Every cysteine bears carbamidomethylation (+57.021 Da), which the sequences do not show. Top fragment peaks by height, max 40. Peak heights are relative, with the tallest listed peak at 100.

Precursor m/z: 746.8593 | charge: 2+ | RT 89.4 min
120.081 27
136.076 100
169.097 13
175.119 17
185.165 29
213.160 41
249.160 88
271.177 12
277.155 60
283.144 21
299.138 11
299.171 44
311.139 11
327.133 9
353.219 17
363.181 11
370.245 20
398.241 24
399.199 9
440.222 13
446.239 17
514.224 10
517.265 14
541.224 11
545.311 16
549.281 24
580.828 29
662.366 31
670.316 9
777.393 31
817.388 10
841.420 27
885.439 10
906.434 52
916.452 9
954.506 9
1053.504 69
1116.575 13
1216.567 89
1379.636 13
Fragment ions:
y1 +R: 175.119
y3 +GM: 363.181
y5 +SV: 549.281
y6 +L: 662.366
y7 +D: 777.393
y8 +E: 906.434
y9 +F: 1053.504
y10 +Y: 1216.567
y11 +Y: 1379.636
b2 +IY: 277.155
b3 +Y: 440.222
a2: 249.160
YF-CO internal: 283.144
YY-CO internal: 299.138
YF internal: 311.139
YY internal: 327.133
imm(F): 120.081
imm(Y): 136.076
Suggested sequence: IYYFEDLSVGMR
Est. probability: 0.99
Modifications: none | Molecular formula: C69H101N15O20S | Precursor mass error: -1.8 ppm | Intensity explained: 63% | Backbone bonds with an ion: 9 of 11 | Precursor neutral mass: 1491.704 Da

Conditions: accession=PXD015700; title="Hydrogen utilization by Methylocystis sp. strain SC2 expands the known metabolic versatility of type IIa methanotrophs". Species: Methylocystis hydrogenophila. The sample: strain: SC2; material: cells. Digestion protease: trypsin. The mass spectrometer used for acquisition was Q Exactive.